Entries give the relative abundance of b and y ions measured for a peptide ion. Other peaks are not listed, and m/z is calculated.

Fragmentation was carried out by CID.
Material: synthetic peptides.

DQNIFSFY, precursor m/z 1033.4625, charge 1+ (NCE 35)
329.150 1% y2, 358.136 7% b3, 471.220 20% b4, 563.250 8% y4, 618.288 27% b5,
676.334 4% y5, 705.320 22% b6, 790.377 6% y6, 852.389 100% b7

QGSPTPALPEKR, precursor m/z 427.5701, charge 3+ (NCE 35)
152.111 11% y2(2+), 265.158 18% y4(2+), 303.214 7% y2, 321.700 7% y5(2+), 357.219 7% y6(2+),
370.172 4% b4, 405.745 100% y7(2+), 456.269 18% y8(2+), 504.795 25% y9(2+), 529.309 32% y4,
548.311 14% y10(2+)

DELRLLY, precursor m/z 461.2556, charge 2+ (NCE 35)
182.081 53% y1, 245.077 16% b2, 295.165 6% y2, 358.161 3% b3, 370.719 22% b6(2+),
408.249 3% y3, 514.262 6% b4, 564.350 11% y4, 627.346 12% b5, 677.434 26% y5,
740.430 100% b6

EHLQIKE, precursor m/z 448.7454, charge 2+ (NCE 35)
148.060 40% y1, 267.109 50% b2, 276.155 95% y2, 375.219 35% b6(2+), 380.193 30% b3,
384.224 40% y6(2+), 389.239 95% y3, 508.251 10% b4, 517.298 65% y4, 621.336 80% b5,
630.382 100% y5, 749.430 20% b6

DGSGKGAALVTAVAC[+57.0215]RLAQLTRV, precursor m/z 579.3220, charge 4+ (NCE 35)
244.663 1% y4(2+), 274.187 4% y2, 308.692 2% y5(2+), 344.211 2% y6(2+), 375.235 12% y3,
379.196 3% b9(2+), 400.753 1% y7(2+), 428.730 9% b10(2+), 429.584 4% y11(3+), 445.204 2% b5,
453.263 3% y12(3+), 479.254 12% b11(2+), 486.945 21% y13(3+), 488.319 12% y4, 502.226 4% b6,
505.596 39% b16(3+), 514.772 17% b12(2+), 519.968 6% y14(3+), 543.291 18% b17(3+), 557.663 9% y15(3+),
558.819 27% y9(2+), 564.306 33% b13(2+), 566.970 36% b18(3+), 573.263 4% b7, 594.338 49% y10(2+),
599.825 8% b14(2+), 609.656 19% b19(3+), 616.378 15% y5, 624.028 2% y18(3+), 644.300 72% b8,
647.351 12% b20(3+), 679.840 23% b15(2+), 681.034 18% b21(3+), 685.733 2% y20(3+), 687.415 8% y6,
714.744 1% y21(3+), 729.914 35% y13(2+), 733.751 100% y22(3+), 757.384 18% b9, 779.448 5% y14(2+),
800.499 2% y7, 814.433 13% b17(2+), 849.951 8% b18(2+), 856.452 8% b10, 913.981 4% b19(2+),
957.500 2% b11, 1028.537 2% b12

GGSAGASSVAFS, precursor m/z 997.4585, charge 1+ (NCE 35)
423.224 2% y4, 488.210 6% b7, 575.242 6% b8, 597.288 4% y6, 674.310 30% b9,
725.346 6% y8, 745.348 34% b10, 796.384 4% y9, 883.416 2% y10, 892.416 100% b11

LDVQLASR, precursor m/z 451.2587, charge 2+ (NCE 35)
175.119 8% y1, 229.118 50% b2, 262.151 42% y2, 328.187 32% b3, 333.188 87% y3,
337.203 61% y6(2+), 446.272 79% y4, 456.245 8% b4, 569.329 42% b5, 574.331 100% y5,
640.366 24% b6, 673.399 92% y6, 727.398 5% b7, 788.426 18% y7